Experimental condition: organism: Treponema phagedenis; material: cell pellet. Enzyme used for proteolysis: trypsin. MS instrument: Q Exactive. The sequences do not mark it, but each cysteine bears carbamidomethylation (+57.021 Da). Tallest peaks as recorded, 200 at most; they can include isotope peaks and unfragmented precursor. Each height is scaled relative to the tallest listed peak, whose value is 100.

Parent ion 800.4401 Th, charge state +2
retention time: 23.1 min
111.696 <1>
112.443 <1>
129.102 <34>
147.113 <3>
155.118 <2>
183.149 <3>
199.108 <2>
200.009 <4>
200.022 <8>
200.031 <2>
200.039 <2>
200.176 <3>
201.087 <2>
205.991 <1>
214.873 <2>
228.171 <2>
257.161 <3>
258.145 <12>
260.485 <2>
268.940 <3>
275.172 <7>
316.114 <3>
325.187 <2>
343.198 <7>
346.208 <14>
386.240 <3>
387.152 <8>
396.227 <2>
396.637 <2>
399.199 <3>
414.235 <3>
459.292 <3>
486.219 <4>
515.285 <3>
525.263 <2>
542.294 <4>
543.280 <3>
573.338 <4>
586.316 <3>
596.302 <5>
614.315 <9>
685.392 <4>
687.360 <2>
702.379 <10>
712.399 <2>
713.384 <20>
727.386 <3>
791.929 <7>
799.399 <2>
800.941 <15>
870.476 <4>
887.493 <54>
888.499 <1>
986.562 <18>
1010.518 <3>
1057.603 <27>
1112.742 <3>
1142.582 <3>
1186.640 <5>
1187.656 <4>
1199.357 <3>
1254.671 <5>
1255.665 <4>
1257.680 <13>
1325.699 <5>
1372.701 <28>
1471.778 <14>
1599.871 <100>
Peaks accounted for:
- y1, 147.113
- y2, 275.172
- y3, 346.208
- y4, 459.292
- y5, 573.338
- y6, 702.379
- y8, 887.493
- y9, 986.562
- y10, 1057.603
- y11, 1186.640
- y12, 1257.680
- y13, 1372.701
- y14, 1471.778
- b2, 228.171
- b3, 343.198
- b4, 414.235
- b5, 543.280
- b6, 614.315
- b7, 713.384
- b12, 1254.671
- b13, 1325.699
- b14^2, 727.386
- y1-H2O, 129.102
- y2-H2O, 257.161
- y2-NH3, 258.145
- y8-NH3, 870.476
- b3-H2O, 325.187
- b4-H2O, 396.227
- b5-H2O, 525.263
- b6-H2O, 596.302
- b10-NH3, 1010.518
- a2, 200.176
- a4, 386.240
- a5, 515.285
- a6, 586.316
- a7, 685.392
- precursor-NH3^2, 791.929
- precursor, 1599.871
- int. AE, 201.087
- int. DAE, 316.114
- int. DAEA, 387.152
- y8 isotope, 888.499
- b12 isotope, 1255.665
Candidate: KVDAEAVGKENIAQK
Posterior probability: 99%
PTMs: none
Chemical formula: C68H118N20O24
Monoisotopic mass: 1598.8628 Da
Bonds covered: 13 of 14
Source protein: Outer membrane protein (FUT82_11225, A0A0B7GUJ8)
Residues: 72-86
Residues the ladder does not order: G8-K9